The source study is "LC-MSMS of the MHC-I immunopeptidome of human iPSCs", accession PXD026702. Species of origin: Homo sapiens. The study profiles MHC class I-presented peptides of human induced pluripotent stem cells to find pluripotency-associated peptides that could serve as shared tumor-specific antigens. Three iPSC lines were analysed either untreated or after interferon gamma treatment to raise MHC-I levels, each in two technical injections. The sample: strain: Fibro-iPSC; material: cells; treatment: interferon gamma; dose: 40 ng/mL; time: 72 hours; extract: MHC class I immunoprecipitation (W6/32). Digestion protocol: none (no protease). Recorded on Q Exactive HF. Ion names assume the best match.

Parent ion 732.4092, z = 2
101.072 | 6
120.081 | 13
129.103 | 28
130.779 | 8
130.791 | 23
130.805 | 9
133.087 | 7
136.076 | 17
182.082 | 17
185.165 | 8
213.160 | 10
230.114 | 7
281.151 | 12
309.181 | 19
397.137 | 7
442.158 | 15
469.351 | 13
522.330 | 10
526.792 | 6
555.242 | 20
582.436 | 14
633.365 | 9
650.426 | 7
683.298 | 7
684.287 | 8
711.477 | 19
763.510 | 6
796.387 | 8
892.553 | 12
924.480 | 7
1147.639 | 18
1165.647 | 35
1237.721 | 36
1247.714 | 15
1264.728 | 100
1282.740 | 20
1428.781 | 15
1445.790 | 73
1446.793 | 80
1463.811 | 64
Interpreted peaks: a1 101.072; imm Y 136.076; y1 182.082; int LV-CO 185.165; int LV 213.160; b2 230.114; y2 281.151; b4-NH3 442.158; int KKLV 469.351; y4 522.330; b9-H2O^2 526.792; b5-NH3 555.242; b11-NH3^2 633.365; y5 650.426; b6-H2O 683.298; b6-NH3 684.287; y6 763.510; b7-H2O 796.387; y7 892.553; b8-H2O 924.480; b11-H2O 1264.728; b11 1282.740; p 1463.811
Assignment: QTDNLELKKLVY
Chance of being right: 0.99
Other possibilities: none
PTMs: none
Chemical formula: C66H110N16O21
Calculated mass: 1462.8031 Da
Precursor error: +0.5 ppm
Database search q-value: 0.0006
Precursor neutral mass: 1462.804 Da
Order taken from the database: Q1-T2, D3-L5, K9-L10